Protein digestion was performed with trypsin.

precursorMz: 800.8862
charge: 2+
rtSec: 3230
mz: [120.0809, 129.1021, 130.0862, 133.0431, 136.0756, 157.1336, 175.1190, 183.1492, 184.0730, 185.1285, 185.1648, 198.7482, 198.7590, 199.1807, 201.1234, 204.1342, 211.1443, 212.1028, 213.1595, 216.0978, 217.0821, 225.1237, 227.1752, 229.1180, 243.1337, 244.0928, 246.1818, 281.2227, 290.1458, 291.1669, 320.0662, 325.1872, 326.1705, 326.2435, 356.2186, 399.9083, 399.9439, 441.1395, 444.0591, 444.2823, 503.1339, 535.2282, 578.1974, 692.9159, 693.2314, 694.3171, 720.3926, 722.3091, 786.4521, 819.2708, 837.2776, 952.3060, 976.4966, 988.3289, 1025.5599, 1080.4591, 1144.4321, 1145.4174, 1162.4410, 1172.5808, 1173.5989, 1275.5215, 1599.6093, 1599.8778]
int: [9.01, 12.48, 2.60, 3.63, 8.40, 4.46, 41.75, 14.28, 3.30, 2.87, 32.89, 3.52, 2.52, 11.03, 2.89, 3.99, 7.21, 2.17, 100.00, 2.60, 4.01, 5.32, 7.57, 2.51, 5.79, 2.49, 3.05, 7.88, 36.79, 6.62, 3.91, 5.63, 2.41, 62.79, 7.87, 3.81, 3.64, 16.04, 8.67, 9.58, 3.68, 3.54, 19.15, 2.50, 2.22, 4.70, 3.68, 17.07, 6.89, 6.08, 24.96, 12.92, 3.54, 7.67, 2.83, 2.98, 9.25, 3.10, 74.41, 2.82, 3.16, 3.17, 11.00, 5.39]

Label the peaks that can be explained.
[(175.1190, "y1"), (183.1492, "int IP-CO"), (185.1648, "a2"), (199.1807, "int IL-CO"), (201.1234, "int ID-CO"), (211.1443, "int IP"), (213.1595, "b2"), (227.1752, "int IL"), (229.1180, "int ID"), (290.1458, "y2"), (326.1705, "int PID"), (326.2435, "b3"), (441.1395, "y3"), (578.1974, "y4"), (693.2314, "y5"), (819.2708, "y7-H2O"), (837.2776, "y7"), (952.3060, "y8"), (1144.4321, "y10-H2O"), (1145.4174, "y10-NH3"), (1162.4410, "y10"), (1275.5215, "y11")]

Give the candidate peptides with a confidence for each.
VILIPIDGSDHC(triox)DR (probable)

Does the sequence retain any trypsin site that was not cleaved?
No, none.